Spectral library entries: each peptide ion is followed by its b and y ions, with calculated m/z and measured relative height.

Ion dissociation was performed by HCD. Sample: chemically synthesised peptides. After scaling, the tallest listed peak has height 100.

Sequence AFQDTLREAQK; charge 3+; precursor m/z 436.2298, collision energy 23
(147.113,3%) y_1
(219.113,12%) b_2
(316.180,1%) y_5++
(346.208,1%) y_3
(347.171,1%) b_3
(372.722,1%) y_6++
(416.719,1%) b_7++
(423.246,4%) y_7++
(475.251,1%) y_4
(480.759,19%) y_8++
(544.788,100%) y_9++
(580.788,1%) b_10++
(618.323,19%) y_10++
(845.484,1%) y_7

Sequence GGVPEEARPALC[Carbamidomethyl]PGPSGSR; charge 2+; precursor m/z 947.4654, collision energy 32
(175.119,20%) y_1
(262.151,9%) y_2
(539.288,16%) b_11++
(627.822,7%) y_12++
(657.331,30%) y_7
(663.341,100%) y_13++
(727.862,47%) y_14++
(796.395,30%) b_8
(817.362,17%) y_8
(840.910,34%) y_16++
(930.446,12%) y_9
(1077.569,12%) b_11
(1098.536,83%) y_11
(1237.599,32%) b_12
(1391.674,13%) b_14
(1632.780,7%) b_17

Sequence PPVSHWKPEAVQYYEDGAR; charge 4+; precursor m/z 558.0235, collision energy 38
(175.119,43%) y_1
(195.113,9%) b_2
(246.156,6%) y_2
(294.181,8%) b_3
(303.178,100%) y_3
(381.213,8%) b_4
(410.221,3%) b_11+++
(416.727,5%) b_7++
(418.204,54%) y_4
(507.261,4%) b_13+++
(518.272,17%) b_5
(529.775,6%) b_9++
(547.247,93%) y_5
(565.293,34%) b_10++
(614.827,26%) b_11++
(678.857,14%) b_12++
(704.352,18%) b_6
(710.310,64%) y_6
(832.446,15%) b_7
(873.374,36%) y_7

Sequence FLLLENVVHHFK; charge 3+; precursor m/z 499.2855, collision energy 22
(147.113,1%) y_1
(261.160,19%) b_2
(284.653,1%) y_4++
(294.181,1%) y_2
(334.187,1%) y_5++
(374.244,3%) b_3
(383.722,1%) y_6++
(431.240,1%) y_3
(440.743,1%) y_7++
(487.328,1%) b_4
(505.264,6%) y_8++
(561.806,17%) y_9++
(568.299,2%) y_4
(601.838,1%) b_10++
(616.370,1%) b_5
(618.348,100%) y_10++
(667.367,2%) y_5
(674.890,12%) y_11++
(730.413,1%) b_6
(766.436,1%) y_6
(829.482,1%) b_7
(880.479,1%) y_7
(1009.521,1%) y_8
(1122.605,1%) y_9

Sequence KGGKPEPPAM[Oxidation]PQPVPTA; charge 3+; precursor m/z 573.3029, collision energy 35
(186.124,3%) b_2
(191.103,20%) y_2
(243.145,1%) b_3
(288.155,100%) y_3
(347.698,2%) b_7++
(371.240,9%) b_4
(396.224,2%) b_8++
(431.743,11%) b_9++
(468.293,1%) b_5
(505.260,58%) b_10++
(553.787,7%) b_11++
(597.336,11%) b_6
(617.816,41%) b_12++
(666.342,7%) b_13++
(694.388,2%) b_7
(715.877,12%) b_14++
(862.478,6%) b_9
(1009.514,16%) b_10
(1234.625,3%) b_12

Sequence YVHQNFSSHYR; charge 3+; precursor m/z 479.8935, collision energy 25
(175.119,3%) y_1
(238.124,6%) y_3++
(263.139,9%) b_2
(281.640,6%) y_4++
(321.653,2%) b_5++
(325.156,5%) y_5++
(338.182,8%) y_2
(395.188,3%) b_6++
(398.690,4%) y_6++
(400.198,11%) b_3
(438.704,2%) b_7++
(455.712,5%) y_7++
(475.241,12%) y_3
(482.220,1%) b_8++
(519.741,14%) y_8++
(528.257,2%) b_4
(550.749,1%) b_9++
(562.273,22%) y_4
(588.271,100%) y_9++
(632.281,1%) b_10++
(637.805,8%) y_10++
(642.299,9%) b_5
(649.305,19%) y_5
(789.368,3%) b_6
(796.374,2%) y_6
(876.400,1%) b_7
(910.417,5%) y_7
(963.432,1%) b_8
(1038.475,3%) y_8